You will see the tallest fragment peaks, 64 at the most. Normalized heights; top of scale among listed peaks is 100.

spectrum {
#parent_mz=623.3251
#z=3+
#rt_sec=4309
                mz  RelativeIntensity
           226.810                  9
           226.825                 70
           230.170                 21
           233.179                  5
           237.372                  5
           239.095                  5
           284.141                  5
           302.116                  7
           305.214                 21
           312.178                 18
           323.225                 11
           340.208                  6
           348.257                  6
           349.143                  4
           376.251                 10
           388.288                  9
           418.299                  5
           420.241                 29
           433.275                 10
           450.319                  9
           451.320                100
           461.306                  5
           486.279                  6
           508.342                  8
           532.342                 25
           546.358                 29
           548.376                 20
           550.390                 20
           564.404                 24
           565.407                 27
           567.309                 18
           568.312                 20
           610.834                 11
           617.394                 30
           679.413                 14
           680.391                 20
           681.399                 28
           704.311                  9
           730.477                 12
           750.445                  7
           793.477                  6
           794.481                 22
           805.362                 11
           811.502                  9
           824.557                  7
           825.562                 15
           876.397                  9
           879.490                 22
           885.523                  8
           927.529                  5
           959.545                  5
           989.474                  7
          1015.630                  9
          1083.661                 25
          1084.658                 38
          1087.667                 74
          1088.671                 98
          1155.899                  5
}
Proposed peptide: (+304.21)-LNFAEIATYNDHR (confidence 90%)
Formula: C77[13C]7H127N21[15N]2O25
Calculated monoisotopic mass: 1866.9549 Da
Share of listed intensity explained: 14%
Observed mass: 1866.953 Da
Assignments: 312.178 y2, 704.311 y5, 805.362 y6, 876.397 y7, 989.474 y8, 418.299 b1, 532.342 b2, 679.413 b3, 750.445 b4, 879.490 b5, 305.214 intact tag

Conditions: The sample was digested using trypsin. The spectra were recorded on Orbitrap Fusion Lumos.